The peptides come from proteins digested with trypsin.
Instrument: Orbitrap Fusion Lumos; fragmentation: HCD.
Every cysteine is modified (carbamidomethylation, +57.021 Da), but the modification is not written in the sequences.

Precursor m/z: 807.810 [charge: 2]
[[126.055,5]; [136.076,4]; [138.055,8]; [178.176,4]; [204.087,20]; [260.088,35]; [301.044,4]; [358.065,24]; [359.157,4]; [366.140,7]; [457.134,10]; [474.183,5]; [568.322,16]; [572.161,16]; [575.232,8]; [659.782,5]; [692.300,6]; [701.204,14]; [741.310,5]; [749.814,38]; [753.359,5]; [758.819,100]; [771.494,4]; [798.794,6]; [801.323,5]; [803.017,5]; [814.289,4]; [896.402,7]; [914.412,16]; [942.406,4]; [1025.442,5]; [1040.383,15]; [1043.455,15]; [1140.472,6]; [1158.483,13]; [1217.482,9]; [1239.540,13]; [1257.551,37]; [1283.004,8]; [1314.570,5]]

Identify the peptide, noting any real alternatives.
ESDDKPEIEDVGS(ph)D
Confidence: high, 99%

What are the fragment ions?
y3-H3PO4 260.088, y2 301.044, y3 358.065, y4-H3PO4 359.157, y4 457.134, y5-H3PO4 474.183, y5 572.161, b5 575.232, b13-H3PO4^2 692.300, y6 701.204, p-H3PO4^2 758.819, b7 801.323, y7 814.289, b8-H2O 896.402, b8 914.412, y9-H3PO4 942.406, b9-H2O 1025.442, y9 1040.383, b9 1043.455, b10-H2O 1140.472, b10 1158.483, b11-H2O 1239.540, b11 1257.551, b12 1314.570

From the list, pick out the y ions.
y2, y3, y4, y5, y6, y7 and y9.

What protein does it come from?
Heat shock protein HSP 90-alpha (HSP90AA1, Q76LV2, Bos taurus), residues 251 to 264 (other genes whose proteins hold it: 1).